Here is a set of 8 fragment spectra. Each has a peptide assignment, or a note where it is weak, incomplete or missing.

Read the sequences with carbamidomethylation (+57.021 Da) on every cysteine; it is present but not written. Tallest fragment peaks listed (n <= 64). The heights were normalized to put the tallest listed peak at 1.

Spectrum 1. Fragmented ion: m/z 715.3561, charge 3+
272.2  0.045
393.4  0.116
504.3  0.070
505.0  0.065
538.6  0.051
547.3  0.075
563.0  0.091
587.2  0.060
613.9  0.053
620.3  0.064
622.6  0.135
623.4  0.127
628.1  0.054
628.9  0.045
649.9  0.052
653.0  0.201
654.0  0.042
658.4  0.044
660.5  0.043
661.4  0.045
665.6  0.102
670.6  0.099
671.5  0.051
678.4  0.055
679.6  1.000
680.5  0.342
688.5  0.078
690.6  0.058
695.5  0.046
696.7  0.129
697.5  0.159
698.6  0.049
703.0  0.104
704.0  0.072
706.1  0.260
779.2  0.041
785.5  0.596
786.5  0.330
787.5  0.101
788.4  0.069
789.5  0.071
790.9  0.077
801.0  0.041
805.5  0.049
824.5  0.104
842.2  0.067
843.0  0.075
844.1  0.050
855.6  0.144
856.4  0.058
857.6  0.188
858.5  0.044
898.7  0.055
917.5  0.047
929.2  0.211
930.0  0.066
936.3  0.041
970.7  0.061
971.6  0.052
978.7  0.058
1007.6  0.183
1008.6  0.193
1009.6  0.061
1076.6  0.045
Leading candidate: KCKPDGGDLSWIPTSEVPR picked at isotope +2
Match confidence: 0.99
Ion assignments:
  679.6 b12²⁺
  785.5 y7
  786.5 y7 isotope
  1007.6 y18²⁺
  622.6 b11²⁺
  393.4 y7²⁺
  670.6 b12-H2O²⁺
  688.5 y6
  587.2 y5
  898.7 y8

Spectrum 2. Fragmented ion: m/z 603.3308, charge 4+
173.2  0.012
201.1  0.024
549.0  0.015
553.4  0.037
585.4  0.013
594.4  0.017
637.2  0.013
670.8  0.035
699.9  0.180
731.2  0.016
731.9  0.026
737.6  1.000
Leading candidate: TVLSTRPFQNAVSVLHAWAVGR picked at isotope +1
Match confidence: 0.45
Close rivals: something unlisted (0.55)
Ion assignments:
  699.9 y19³⁺
  201.1 b2

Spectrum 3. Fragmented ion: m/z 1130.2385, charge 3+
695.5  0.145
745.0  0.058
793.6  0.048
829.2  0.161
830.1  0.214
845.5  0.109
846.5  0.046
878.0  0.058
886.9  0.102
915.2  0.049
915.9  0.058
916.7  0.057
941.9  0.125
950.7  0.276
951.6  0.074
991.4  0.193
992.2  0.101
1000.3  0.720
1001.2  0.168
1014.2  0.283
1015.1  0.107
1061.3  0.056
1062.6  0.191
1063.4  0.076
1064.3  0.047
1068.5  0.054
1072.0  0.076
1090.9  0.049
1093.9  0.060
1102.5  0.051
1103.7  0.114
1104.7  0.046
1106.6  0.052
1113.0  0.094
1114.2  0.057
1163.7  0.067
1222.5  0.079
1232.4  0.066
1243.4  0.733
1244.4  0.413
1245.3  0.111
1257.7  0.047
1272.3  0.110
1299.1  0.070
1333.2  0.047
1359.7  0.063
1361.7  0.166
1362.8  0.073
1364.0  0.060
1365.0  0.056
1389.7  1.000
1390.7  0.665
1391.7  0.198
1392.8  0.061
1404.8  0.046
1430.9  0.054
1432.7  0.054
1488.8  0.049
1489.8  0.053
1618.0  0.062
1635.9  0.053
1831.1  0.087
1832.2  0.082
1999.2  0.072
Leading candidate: SLHALGLTPASALEPEALGAVPEGCTPSPFELR picked at isotope +1
Match confidence: 0.90
Ion assignments:
  1389.7 y12
  1000.3 b21²⁺
  1390.7 y12 isotope
  1014.2 y19²⁺
  950.7 b20²⁺
  830.1 b17²⁺
  991.4 b21-H2O²⁺
  1361.7 b14
  695.5 y12²⁺
  941.9 b20-H2O²⁺ or b20-NH3²⁺
  1272.3 b26²⁺
  845.5 y7
  886.9 b18²⁺
  1113.0 b23²⁺
  1362.8 b14 isotope
  1999.2 b21
  1163.7 y10
  745.0 y13²⁺
  1430.9 a15
  1489.8 y13 isotope
  1106.6 y9
  915.2 b19²⁺
  1488.8 y13
  793.6 b8
  846.5 y7 isotope

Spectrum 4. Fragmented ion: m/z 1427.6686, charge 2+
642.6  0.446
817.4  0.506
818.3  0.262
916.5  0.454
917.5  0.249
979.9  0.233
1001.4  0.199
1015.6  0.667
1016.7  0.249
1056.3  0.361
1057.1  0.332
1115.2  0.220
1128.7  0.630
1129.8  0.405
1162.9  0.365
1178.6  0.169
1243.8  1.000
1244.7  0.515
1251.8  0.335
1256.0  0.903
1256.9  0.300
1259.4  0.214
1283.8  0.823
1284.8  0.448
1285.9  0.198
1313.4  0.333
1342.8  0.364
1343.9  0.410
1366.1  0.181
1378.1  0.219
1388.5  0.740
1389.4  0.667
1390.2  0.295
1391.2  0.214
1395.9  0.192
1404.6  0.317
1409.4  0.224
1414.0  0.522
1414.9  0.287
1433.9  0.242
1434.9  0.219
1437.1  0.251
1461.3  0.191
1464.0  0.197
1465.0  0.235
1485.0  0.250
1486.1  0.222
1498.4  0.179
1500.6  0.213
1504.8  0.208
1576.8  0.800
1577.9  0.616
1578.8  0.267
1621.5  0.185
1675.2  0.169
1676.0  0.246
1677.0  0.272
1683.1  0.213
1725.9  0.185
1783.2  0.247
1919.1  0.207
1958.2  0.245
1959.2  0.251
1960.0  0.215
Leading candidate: VEDGEFEENEVYAVDIVVSSGEGKPR picked at isotope +1
Match confidence: 0.99
Ion assignments:
  1243.8 y12
  1256.0 y23²⁺
  1576.8 y15
  1015.6 y10
  1128.7 y11
  1577.9 y15 isotope
  1414.0 y14
  1244.7 y12 isotope
  817.4 y8
  916.5 y9
  1129.8 y11 isotope
  1162.9 y21²⁺
  1342.8 y13
  1313.4 y24²⁺
  1414.9 y14 isotope
  1677.0 y16 isotope
  818.3 y8 isotope
  1016.7 y10 isotope
  1676.0 y16
  1919.1 y18
  1725.9 b15
  1178.6 b10

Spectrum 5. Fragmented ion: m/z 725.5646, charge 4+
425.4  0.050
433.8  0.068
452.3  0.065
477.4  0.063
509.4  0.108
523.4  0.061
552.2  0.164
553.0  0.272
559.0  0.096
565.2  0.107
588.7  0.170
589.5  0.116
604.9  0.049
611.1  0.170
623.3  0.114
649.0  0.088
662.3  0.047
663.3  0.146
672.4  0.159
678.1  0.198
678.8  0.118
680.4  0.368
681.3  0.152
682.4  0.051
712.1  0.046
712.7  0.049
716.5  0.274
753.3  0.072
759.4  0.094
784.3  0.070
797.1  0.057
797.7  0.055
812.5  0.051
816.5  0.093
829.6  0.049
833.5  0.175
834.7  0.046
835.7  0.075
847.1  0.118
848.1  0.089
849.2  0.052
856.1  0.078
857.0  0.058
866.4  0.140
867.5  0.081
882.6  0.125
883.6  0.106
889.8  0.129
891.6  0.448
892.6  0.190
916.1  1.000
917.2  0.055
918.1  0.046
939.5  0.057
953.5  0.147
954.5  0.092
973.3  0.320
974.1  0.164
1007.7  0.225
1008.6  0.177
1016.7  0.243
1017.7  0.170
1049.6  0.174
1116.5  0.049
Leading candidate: IAAGHNHCLAYDDQGSAYSWGNGGYGR picked at isotope +2
Match confidence: 0.98
Ion assignments:
  891.6 b17²⁺
  680.4 y7
  973.3 b18²⁺
  1016.7 b19²⁺
  1007.7 b19-H2O²⁺
  681.3 y7 isotope
  953.5 y9
  663.3 y7-NH3
  866.4 y8
  882.6 b17-H2O²⁺
  847.1 b16-H2O²⁺
  623.3 y6
  509.4 y5
  559.0 y10²⁺
  954.5 y9 isotope
  867.5 y8 isotope
  856.1 b16²⁺
  433.8 y8²⁺
  452.3 y4
  477.4 y9²⁺
  812.5 b15²⁺
  604.9 b11²⁺
  1116.5 y10

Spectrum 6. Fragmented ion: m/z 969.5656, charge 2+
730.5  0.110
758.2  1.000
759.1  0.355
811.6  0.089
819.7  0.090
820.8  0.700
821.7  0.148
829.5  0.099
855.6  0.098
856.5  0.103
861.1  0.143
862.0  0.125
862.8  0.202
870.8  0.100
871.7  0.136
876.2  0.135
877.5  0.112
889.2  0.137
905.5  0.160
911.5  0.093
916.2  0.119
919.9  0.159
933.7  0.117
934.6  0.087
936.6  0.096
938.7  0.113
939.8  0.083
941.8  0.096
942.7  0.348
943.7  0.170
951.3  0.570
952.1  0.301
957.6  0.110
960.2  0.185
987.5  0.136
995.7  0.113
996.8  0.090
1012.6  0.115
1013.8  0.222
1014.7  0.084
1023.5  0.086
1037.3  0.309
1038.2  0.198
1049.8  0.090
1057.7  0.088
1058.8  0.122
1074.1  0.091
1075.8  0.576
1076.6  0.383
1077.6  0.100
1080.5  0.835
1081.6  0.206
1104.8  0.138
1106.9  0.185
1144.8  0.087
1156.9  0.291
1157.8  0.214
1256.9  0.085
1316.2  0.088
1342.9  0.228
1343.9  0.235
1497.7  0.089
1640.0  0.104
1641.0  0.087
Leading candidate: VPTPTVSVVDLVVQVEKK picked at isotope +1
Match confidence: 0.99
Ion assignments:
  820.8 y15²⁺
  942.7 y8
  1156.9 y10
  1343.9 y12 isotope
  1342.9 y12
  1157.8 y10 isotope
  960.2 prec-H2O²⁺
  943.7 y8 isotope
  919.9 y17²⁺
  995.7 b10
  730.5 y6
  1640.0 y15
  829.5 y7
  996.8 b10 isotope
  811.6 y7-H2O or y15-H2O²⁺
  1057.7 y9
  1641.0 y15 isotope

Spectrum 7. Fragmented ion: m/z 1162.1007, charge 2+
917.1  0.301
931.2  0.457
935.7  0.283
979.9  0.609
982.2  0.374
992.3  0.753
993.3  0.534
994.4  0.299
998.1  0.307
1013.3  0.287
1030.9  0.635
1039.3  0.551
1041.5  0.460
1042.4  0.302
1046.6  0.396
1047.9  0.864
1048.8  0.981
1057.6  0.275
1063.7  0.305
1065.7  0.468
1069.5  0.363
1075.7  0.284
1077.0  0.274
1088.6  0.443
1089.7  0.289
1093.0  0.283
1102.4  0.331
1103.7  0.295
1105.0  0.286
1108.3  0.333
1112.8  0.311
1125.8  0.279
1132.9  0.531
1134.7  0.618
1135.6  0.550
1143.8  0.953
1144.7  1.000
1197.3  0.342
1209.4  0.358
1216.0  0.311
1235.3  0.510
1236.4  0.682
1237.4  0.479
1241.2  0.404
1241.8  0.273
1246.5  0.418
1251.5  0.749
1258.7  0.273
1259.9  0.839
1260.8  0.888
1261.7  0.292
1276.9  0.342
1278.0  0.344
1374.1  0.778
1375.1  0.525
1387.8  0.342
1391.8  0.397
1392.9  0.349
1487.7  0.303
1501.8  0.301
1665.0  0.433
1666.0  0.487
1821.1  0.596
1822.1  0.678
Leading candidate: NLHHGVSADDVLELFSTLGAVK picked at isotope +1
Match confidence: 0.99
Ion assignments:
  1822.1 y18 isotope
  1821.1 y18
  1666.0 y16 isotope
  1665.0 y16
  1391.8 y13
  1046.6 b10
  1392.9 y13 isotope
  1278.0 y12 isotope
  1276.9 y12
  1387.8 b13
  1105.0 y21²⁺
  935.7 y9
  1258.7 b12

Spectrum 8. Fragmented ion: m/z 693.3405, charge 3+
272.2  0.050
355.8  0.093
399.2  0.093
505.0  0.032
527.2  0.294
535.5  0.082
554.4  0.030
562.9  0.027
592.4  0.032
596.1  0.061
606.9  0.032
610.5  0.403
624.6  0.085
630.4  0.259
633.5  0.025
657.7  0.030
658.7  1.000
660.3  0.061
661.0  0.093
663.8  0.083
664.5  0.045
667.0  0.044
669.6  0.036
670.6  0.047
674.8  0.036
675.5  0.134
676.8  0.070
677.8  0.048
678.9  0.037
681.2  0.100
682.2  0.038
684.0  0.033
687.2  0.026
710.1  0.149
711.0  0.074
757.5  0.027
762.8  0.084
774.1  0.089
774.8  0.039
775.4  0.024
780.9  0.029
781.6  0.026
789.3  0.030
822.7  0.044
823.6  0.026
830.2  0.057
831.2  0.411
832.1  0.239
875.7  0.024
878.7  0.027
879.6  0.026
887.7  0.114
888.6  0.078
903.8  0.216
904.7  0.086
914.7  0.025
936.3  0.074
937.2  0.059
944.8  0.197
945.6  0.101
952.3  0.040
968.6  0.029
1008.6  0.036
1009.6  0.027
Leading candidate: STNLNKVEFFADESYRR picked at isotope +2
Match confidence: 0.99
Ion assignments:
  831.2 y13²⁺
  630.4 a6 or y15³⁺
  944.8 y15²⁺
  710.1 y11²⁺
  887.7 y14²⁺
  355.8 y5²⁺
  399.2 b4-NH3
  774.1 y12²⁺
  663.8 y16³⁺
  660.3 y10²⁺
  684.0 b12²⁺
  757.5 b7

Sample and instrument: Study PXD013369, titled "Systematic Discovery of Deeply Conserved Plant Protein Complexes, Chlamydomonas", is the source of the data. Derived from Chlamydomonas reinhardtii. Digest: trypsin. Low-resolution MS/MS; allow 0.5 m/z on fragment masses.